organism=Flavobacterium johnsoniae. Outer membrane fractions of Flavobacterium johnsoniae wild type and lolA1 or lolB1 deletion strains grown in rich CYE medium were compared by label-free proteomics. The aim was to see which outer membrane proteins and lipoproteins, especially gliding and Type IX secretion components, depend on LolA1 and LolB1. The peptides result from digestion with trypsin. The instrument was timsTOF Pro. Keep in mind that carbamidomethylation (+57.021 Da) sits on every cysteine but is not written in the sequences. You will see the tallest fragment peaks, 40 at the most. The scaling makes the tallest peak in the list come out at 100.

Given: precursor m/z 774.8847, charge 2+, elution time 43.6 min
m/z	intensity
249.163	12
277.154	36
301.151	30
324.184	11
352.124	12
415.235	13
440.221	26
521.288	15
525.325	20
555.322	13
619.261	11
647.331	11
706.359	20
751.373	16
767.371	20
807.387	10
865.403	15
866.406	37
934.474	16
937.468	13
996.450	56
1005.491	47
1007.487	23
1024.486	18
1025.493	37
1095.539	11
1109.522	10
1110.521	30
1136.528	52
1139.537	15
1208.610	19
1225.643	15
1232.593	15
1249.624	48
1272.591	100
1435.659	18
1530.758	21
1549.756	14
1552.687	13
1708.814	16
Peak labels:
- y6, 751.37
- y7, 865.40
- y8, 996.45
- y9, 1109.52
- y10, 1272.59
- y11, 1435.66
- b2, 277.15
- b3, 440.22
- a2, 249.16
Possible identities: {"IYYLMNDDFINK": "90%"}
Modifications: none | Molecular formula: C72H105N15O21S | Monoisotopic mass: 1547.7330 Da | Precursor mass error: +14.1 ppm | Cleavages seen: 6 of 11 | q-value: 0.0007 | Taxon: Flavobacterium johnsoniae | Observed mass: 1547.755 Da
Likely also present: SNVIMTCNWLVGR (2+, m/z 775.38): b3 301.15, y8 1005.49, y9 1136.53, y10 1249.62